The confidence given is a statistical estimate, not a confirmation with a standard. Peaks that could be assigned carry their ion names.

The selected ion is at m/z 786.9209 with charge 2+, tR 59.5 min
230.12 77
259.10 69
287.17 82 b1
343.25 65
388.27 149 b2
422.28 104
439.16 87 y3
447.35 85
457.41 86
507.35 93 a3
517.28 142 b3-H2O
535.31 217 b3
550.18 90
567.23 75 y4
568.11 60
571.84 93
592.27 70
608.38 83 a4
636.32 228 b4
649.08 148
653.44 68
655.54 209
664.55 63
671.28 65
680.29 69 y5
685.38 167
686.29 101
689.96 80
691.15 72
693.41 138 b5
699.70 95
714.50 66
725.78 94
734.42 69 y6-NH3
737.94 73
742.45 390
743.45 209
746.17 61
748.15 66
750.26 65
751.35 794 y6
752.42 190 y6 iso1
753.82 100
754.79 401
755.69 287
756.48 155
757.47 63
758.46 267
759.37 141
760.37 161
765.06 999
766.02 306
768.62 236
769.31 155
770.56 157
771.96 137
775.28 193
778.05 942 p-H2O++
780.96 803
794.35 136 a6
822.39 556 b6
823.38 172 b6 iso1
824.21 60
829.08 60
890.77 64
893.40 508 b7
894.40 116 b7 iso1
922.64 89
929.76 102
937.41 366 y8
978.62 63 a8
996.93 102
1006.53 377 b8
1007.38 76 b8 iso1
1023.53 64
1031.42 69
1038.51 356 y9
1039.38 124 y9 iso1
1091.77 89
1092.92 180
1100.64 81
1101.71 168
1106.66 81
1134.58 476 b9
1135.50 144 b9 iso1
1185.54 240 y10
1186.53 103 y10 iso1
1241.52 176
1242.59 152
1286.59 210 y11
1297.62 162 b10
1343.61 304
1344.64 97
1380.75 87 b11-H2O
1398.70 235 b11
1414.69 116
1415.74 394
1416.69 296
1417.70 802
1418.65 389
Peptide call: (tmt)-GTFTGEALQYTR (0.99)
Modified residues: a TMT 6/10/11-plex tag on the N-terminus; Elemental formula: C67[13C]4H110N17[15N]O22; Calculated mass: 1571.8147 Da; Cleavages seen: 11 of 11; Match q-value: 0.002; Protein match: Collagen alpha-1(VI) chain (COL6A1, P12109); Measured neutral mass: 1571.827 Da; Peptide ends: one end was not made by the enzyme; Order not fixed by the main ion series: none

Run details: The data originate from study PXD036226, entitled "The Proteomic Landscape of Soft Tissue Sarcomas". Organism(s): Homo sapiens. Sample details: material: formalin-fixed paraffin-embedded tumour tissue; clinical group: soft tissue sarcoma; mixed: 10 sarcoma patient samples plus pooled reference; fraction: high-pH fraction 05. Proteolysis was carried out with trypsin. MS instrument: Orbitrap Fusion Lumos | fragmentation: CID. MS2 resolution: low (0.5 m/z tolerance).